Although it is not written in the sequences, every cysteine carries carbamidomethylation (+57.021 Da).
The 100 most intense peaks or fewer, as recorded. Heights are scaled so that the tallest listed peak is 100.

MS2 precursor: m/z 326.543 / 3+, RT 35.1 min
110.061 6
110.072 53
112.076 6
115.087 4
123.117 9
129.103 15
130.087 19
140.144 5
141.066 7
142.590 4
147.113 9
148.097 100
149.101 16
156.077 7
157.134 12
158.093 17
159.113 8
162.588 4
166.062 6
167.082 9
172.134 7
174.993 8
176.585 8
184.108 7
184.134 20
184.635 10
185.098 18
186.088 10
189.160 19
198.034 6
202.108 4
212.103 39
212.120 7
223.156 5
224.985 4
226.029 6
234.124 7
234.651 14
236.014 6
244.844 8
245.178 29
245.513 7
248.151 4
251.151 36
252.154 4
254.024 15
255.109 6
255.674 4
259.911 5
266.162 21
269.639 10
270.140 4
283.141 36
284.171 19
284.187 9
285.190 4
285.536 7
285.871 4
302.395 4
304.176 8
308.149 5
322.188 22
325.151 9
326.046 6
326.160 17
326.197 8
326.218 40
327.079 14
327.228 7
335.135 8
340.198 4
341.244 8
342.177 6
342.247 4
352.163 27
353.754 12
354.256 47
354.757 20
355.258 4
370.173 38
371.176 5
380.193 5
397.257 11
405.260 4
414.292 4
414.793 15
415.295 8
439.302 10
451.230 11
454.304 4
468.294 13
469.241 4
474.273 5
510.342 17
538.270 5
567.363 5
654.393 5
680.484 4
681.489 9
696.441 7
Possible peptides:
#1 ALK(gg)PPPIK | moderate
Fragment matches:
129.103 y1-H2O
130.087 y1-NH3
147.113 y1
157.134 a2
397.257 y6²⁺
454.304 y4

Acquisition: Taxonomy: Homo sapiens. Proteins were subjected to digestion with trypsin. Setup: Q Exactive, HCD.